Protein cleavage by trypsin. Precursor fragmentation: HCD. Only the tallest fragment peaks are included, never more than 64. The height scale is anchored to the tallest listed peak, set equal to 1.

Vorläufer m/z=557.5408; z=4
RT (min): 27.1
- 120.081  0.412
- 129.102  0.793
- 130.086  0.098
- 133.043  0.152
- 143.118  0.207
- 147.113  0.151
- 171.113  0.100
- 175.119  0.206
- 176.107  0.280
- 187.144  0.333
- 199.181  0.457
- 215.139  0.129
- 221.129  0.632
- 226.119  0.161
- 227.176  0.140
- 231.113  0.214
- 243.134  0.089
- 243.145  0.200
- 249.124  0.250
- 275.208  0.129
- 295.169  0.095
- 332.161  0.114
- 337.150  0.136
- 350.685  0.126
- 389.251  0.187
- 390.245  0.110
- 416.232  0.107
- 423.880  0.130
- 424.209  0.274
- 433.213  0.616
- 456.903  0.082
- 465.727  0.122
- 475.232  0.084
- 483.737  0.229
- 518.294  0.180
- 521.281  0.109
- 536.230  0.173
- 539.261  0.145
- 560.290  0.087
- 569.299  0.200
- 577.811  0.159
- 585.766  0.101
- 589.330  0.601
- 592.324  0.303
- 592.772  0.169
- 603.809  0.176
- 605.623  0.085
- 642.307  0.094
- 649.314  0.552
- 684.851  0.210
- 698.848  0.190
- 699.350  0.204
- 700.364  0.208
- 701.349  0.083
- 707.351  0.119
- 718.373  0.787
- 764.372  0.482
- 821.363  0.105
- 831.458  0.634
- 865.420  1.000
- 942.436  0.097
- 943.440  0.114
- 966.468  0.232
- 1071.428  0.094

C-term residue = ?
K (lysine).

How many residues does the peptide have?
Length: 19 residues.

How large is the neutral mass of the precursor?
(m/z − 1.00728) × 4 = 2226.134 Da.

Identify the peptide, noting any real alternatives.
{"ILKSHGKDEEC[+57.0215]VLEAENKK": "confident, 99%"}

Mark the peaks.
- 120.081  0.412 [none]
- 129.102  0.793 [y1-H2O]
- 130.086  0.098 [y1-NH3]
- 133.043  0.152 [imm. C(cam)]
- 143.118  0.207 [none]
- 147.113  0.151 [y1]
- 171.113  0.100 [none]
- 175.119  0.206 [none]
- 176.107  0.280 [none]
- 187.144  0.333 [none]
- 199.181  0.457 [a2]
- 215.139  0.129 [none]
- 221.129  0.632 [none]
- 226.119  0.161 [none]
- 227.176  0.140 [b2]
- 231.113  0.214 [none]
- 243.134  0.089 [none]
- 243.145  0.200 [none]
- 249.124  0.250 [none]
- 275.208  0.129 [y2]
- 295.169  0.095 [y5 2+]
- 332.161  0.114 [none]
- 337.150  0.136 [none]
- 350.685  0.126 [y6-H2O 2+]
- 389.251  0.187 [y3]
- 390.245  0.110 [none]
- 416.232  0.107 [y7 2+]
- 423.880  0.130 [none]
- 424.209  0.274 [none]
- 433.213  0.616 [b11 3+]
- 456.903  0.082 [none]
- 465.727  0.122 [none]
- 475.232  0.084 [none]
- 483.737  0.229 [none]
- 518.294  0.180 [y4]
- 521.281  0.109 [none]
- 536.230  0.173 [none]
- 539.261  0.145 [none]
- 560.290  0.087 [b10-H2O 2+]
- 569.299  0.200 [b10 2+]
- 577.811  0.159 [none]
- 585.766  0.101 [none]
- 589.330  0.601 [y5]
- 592.324  0.303 [none]
- 592.772  0.169 [none]
- 603.809  0.176 [none]
- 605.623  0.085 [none]
- 642.307  0.094 [none]
- 649.314  0.552 [b11 2+]
- 684.851  0.210 [none]
- 698.848  0.190 [b12 2+]
- 699.350  0.204 [b12 2+ M+1]
- 700.364  0.208 [y6-H2O]
- 701.349  0.083 [y6-NH3]
- 707.351  0.119 [none]
- 718.373  0.787 [y6]
- 764.372  0.482 [none]
- 821.363  0.105 [none]
- 831.458  0.634 [y7]
- 865.420  1.000 [none]
- 942.436  0.097 [none]
- 943.440  0.114 [none]
- 966.468  0.232 [none]
- 1071.428  0.094 [none]

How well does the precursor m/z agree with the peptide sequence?
The error is +1.2 ppm relative to the theoretical m/z of 557.5401.

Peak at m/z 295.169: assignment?
m/z 295.169 corresponds to y5 2+, i.e. the last 5 residues (AENKK), charge 2+.